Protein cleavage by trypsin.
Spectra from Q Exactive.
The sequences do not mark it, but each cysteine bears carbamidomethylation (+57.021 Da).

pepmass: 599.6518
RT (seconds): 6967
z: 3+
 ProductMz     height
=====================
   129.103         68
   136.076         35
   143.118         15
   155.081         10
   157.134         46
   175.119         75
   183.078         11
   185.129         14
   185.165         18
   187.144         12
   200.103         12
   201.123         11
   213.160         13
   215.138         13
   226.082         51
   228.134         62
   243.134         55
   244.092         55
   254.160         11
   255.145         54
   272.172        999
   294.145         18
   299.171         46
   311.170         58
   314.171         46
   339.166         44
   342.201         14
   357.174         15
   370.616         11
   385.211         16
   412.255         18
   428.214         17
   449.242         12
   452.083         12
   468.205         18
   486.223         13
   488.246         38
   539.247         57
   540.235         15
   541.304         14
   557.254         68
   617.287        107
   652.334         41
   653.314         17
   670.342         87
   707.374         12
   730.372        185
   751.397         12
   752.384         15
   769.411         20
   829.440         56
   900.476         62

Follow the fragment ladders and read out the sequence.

Precursor m/z 599.6518, charge 3+, neutral mass 1795.934 Da.

Starting from water plus a proton (19.018), the y series reads from the C-terminus:
y1 175.119: +156.101 = R
y2 272.172: +97.053 = P
y4 488.246: +216.074 = a gap that may be D + T, or E + S (this step gives no order)
y5 617.287: +129.041 = E
y6 730.372: +113.085 = L/I
y7 829.440: +99.068 = V
y8 900.476: +71.036 = A
Beyond the last y ion, up to the whole peptide (MH+): 896.46 = a gap (residues unknown)

Reading from the N-terminal end, the b series starts at a proton (1.007):
b2 244.092: +243.085 = a gap that may be D + Q, or E + N, or G + W (this step gives no order)
b3 357.174: +113.082 = L/I
b4 486.223: +129.049 = E
b5 557.254: +71.031 = A
b6 670.342: +113.088 = L/I
b7 769.411: +99.069 = V

From b 769.411, y 900.476 and the neutral mass: 128.06 = Q

The steps fix {243.085}LEALVQAVLE{216.074}PR, where a mass stands for residues that they leave open. L is written for L/I.

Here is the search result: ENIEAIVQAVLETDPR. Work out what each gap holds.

The gap of 243.085 is EN, calculated 243.086.
The gap of 216.074 is TD, calculated 216.075.
Total: 1795.932 Da calculated, 1795.934 Da from the precursor.

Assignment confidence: 0.99
Ion assignments:
y1	175.12
y2	272.17
y4	488.25
y5	617.29
y6	730.37
y7	829.44
y8	900.48
b2	244.09
b3	357.17
b4	486.22
b5	557.25
b6	670.34
b7	769.41
y2-H2O	254.16
y2-NH3	255.15
b2-H2O	226.08
b3-H2O	339.17
b4-H2O	468.21
b5-H2O	539.25
b5-NH3	540.24
b6-H2O	652.33
b6-NH3	653.31
b7-H2O	751.40
b7-NH3	752.38
int. AI-CO	157.13
int. AI	185.13
int. IV-CO	185.17
int. QA	200.10
int. IV	213.16
int. IE-CO	215.14
int. NI	228.13
int. IE	243.13
int. VQA	299.17
int. IEA	314.17
int. VLE	342.20
int. AIVQ	412.26
int. NIEA	428.21